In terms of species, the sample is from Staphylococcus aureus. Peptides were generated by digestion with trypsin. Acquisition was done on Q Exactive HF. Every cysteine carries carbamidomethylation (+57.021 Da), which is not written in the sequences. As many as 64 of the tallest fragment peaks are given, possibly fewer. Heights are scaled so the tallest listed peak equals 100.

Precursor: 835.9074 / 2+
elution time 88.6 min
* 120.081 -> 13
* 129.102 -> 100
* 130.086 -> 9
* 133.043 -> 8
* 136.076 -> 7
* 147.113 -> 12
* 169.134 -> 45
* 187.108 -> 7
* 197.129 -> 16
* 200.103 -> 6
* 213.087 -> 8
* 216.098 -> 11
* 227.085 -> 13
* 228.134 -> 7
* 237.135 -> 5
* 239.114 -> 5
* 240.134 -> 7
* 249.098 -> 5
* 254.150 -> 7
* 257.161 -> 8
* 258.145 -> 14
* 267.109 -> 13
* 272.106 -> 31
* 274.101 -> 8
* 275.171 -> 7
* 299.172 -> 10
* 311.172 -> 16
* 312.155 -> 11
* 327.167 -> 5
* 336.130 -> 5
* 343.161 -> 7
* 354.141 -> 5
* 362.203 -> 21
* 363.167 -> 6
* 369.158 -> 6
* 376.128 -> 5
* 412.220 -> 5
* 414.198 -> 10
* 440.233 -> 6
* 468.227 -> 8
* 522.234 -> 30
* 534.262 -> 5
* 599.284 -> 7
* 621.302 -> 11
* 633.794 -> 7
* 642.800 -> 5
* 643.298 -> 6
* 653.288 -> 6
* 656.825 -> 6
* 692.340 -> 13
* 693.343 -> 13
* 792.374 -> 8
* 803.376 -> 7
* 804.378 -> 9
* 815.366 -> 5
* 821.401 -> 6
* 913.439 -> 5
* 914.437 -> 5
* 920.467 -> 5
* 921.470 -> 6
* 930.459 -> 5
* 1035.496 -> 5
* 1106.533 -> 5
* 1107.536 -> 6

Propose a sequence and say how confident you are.
VHESLADVQAVCSQK [confident]

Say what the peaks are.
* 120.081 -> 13 none
* 129.102 -> 100 y1-H2O
* 130.086 -> 9 y1-NH3
* 133.043 -> 8 immonium C(cam)
* 136.076 -> 7 none
* 147.113 -> 12 y1
* 169.134 -> 45 none
* 187.108 -> 7 none
* 197.129 -> 16 none
* 200.103 -> 6 none
* 213.087 -> 8 none
* 216.098 -> 11 none
* 227.085 -> 13 none
* 228.134 -> 7 none
* 237.135 -> 5 b2
* 239.114 -> 5 none
* 240.134 -> 7 none
* 249.098 -> 5 none
* 254.150 -> 7 none
* 257.161 -> 8 y2-H2O
* 258.145 -> 14 y2-NH3
* 267.109 -> 13 none
* 272.106 -> 31 none
* 274.101 -> 8 none
* 275.171 -> 7 y2
* 299.172 -> 10 none
* 311.172 -> 16 none
* 312.155 -> 11 none
* 327.167 -> 5 none
* 336.130 -> 5 none
* 343.161 -> 7 none
* 354.141 -> 5 none
* 362.203 -> 21 y3
* 363.167 -> 6 none
* 369.158 -> 6 none
* 376.128 -> 5 none
* 412.220 -> 5 none
* 414.198 -> 10 none
* 440.233 -> 6 none
* 468.227 -> 8 none
* 522.234 -> 30 y4
* 534.262 -> 5 none
* 599.284 -> 7 none
* 621.302 -> 11 y5
* 633.794 -> 7 none
* 642.800 -> 5 none
* 643.298 -> 6 none
* 653.288 -> 6 none
* 656.825 -> 6 none
* 692.340 -> 13 y6
* 693.343 -> 13 none
* 792.374 -> 8 none
* 803.376 -> 7 y7-NH3
* 804.378 -> 9 none
* 815.366 -> 5 none
* 821.401 -> 6 none
* 913.439 -> 5 none
* 914.437 -> 5 none
* 920.467 -> 5 none
* 921.470 -> 6 none
* 930.459 -> 5 none
* 1035.496 -> 5 none
* 1106.533 -> 5 none
* 1107.536 -> 6 none

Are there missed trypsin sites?
No missed cleavages.

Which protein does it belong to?
Ribonuclease pancreatic (RNASE1, P61823, Bos taurus), residues 73 to 87.

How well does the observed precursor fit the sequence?
Theoretical m/z 835.9120; mass error -5.5 ppm.

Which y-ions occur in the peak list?
y1, y2, y3, y4, y5 and y6.